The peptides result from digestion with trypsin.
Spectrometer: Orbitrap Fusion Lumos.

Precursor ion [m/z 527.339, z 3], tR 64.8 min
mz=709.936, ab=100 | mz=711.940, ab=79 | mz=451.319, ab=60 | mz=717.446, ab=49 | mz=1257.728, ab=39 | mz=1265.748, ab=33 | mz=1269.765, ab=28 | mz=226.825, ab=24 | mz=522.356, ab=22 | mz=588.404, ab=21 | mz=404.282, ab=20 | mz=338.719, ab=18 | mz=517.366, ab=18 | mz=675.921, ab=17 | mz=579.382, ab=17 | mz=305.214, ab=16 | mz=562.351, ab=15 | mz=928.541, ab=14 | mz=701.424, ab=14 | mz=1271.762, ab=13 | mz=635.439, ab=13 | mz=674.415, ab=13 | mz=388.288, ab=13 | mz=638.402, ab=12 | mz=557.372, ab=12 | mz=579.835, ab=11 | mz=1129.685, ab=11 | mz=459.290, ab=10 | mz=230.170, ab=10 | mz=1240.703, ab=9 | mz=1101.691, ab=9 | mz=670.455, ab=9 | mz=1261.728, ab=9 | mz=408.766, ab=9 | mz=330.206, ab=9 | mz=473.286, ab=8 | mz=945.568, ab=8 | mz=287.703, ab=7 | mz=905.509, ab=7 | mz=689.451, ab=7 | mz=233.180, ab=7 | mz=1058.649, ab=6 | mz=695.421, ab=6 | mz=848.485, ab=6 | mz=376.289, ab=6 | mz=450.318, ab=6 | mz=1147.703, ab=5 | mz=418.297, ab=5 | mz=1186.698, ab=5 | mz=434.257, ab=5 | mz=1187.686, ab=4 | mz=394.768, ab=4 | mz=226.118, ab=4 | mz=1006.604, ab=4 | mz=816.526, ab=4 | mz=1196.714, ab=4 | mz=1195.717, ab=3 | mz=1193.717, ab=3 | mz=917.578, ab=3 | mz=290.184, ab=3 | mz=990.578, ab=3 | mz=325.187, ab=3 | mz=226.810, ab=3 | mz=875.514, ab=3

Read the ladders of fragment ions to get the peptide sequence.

For the precursor at m/z 527.339 in charge state 3+, the neutral mass is 1578.995 Da.

The y-ion series, read from the C-terminus, with a start of 19.018 (water plus a proton):
y1 451.319: +432.301 = K(+304.21)
y2 522.356: +71.037 = A
y3 635.439: +113.083 = L/I
y(n) 1006.604: +371.165 = a stretch of undetermined residues
Gap from the last y ion to MH+: 573.40 = tentatively L/I + R, after taking off the terminal +304.21, order unknown

The b-ion series, read from the N-terminus, with a start of 1.007 (one proton):
b1 418.297: +417.290 = L/I with the terminal +304.21
b(n) 816.526: +398.229 = a stretch of undetermined residues
b(n) 945.568: +129.042 = E
b(n) 1058.649: +113.081 = L/I
b(n) 1129.685: +71.036 = A
Delta (MH+ - H2O - last b): 432.31 = K(+304.21)

Between the cleavages of b 418.297 and y 1006.604, by the precursor mass: 156.11 = R
Between the cleavages of b 816.526 and y 1006.604, by the precursor mass: 242.12 = tentatively E + L/I, or N + Q, order unknown

Together the steps give (+304.21)-LR{242.12}ELAK(+304.21), with each open stretch written as its mass. L = Leu or Ile.

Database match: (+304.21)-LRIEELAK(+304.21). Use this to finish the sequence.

- IE: calculated 242.127, observed 242.12
Peptide mass: 1578.995 Da (calculated).

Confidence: 99%
Peaks accounted for: 287.703 b2++; 305.214 whole tag; 408.766 b4++; 418.297 b1; 451.319 y1; 473.286 b5++; 522.356 y2; 557.372 b2-NH3; 635.439 y3; 670.455 b3-NH3; 816.526 b4; 875.514 y5-H2O; 928.541 b5-NH3; 945.568 b5; 1006.604 y6; 1058.649 b6; 1101.691 a7; 1129.685 b7
Probable co-eluting peptide: (+304.21)-VLAEMGPQK(+304.21), 3+, precursor 527.65. Ions: 517.366 b2; 588.404 b3; 717.446 b4; 848.485 b5; 905.509 b6